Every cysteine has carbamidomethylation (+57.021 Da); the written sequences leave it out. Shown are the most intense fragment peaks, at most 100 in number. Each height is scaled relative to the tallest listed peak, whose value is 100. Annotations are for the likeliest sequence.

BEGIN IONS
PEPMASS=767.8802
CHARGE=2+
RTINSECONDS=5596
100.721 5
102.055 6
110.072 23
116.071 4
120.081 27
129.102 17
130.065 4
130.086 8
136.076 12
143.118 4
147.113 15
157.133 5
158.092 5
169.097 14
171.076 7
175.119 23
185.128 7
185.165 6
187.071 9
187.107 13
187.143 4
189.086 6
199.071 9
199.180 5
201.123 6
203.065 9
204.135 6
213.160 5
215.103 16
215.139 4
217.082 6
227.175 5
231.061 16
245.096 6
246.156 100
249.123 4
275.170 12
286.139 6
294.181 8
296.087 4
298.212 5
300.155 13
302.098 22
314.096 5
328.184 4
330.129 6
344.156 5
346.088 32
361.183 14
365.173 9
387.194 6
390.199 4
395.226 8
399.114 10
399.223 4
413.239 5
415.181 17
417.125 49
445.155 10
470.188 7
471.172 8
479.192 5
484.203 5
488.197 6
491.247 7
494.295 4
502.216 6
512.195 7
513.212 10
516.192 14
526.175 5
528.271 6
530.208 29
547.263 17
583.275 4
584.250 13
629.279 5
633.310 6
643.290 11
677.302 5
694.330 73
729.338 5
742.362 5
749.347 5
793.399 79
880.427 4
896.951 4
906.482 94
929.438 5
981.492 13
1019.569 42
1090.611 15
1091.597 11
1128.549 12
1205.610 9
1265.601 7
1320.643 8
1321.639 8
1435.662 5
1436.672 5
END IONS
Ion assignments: 246.156 is y_2, 906.482 is y_7, 793.399 is y_6, 694.330 is y_5, 417.125 is DDDA internal, 1019.569 is y_8, 346.088 is DDD internal, 120.081 is Imm-F, 175.119 is y_1, 302.098 is DDA internal, 547.263 is y_4, 415.181 is DDAL internal, 231.061 is DD internal, 215.103 is b_2, 1090.611 is y_9, 361.183 is y_3, 516.192 is b_5, 187.107 is a_2, 300.155 is DAL internal, 445.155 is b_4, 187.071 is DA internal, 203.065 is DD-CO internal, 185.128 is AL internal, 185.165 is LV-CO internal, 330.129 is b_3, 488.197 is a_5, 227.175 is LL internal, 344.156 is y_3-NH3, 199.180 is LL-CO internal, 629.279 is b_6, 742.362 is b_7, 213.160 is LV internal, 157.133 is AL-CO internal, 677.302 is y_5-NH3, 413.239 is DALL internal, 298.212 is ALL internal, 158.092 is y_1-NH3
Possible identities:
- VDDDALLVFWDAR | secure, 99%
Modifications: none; Elemental formula: C70H103N17O22; Monoisotopic mass: 1533.7464 Da; Intensity explained: 62%; Cleavages seen: 11 of 12; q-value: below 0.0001; Species: Homo sapiens

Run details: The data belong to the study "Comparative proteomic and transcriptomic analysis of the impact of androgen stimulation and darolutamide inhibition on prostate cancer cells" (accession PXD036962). Sample source (organism): Homo sapiens. The sample: strain: VCaP; material: prostate cancer cell line. The sample was digested using trypsin. Spectra were recorded on Q Exactive Plus using HCD fragmentation.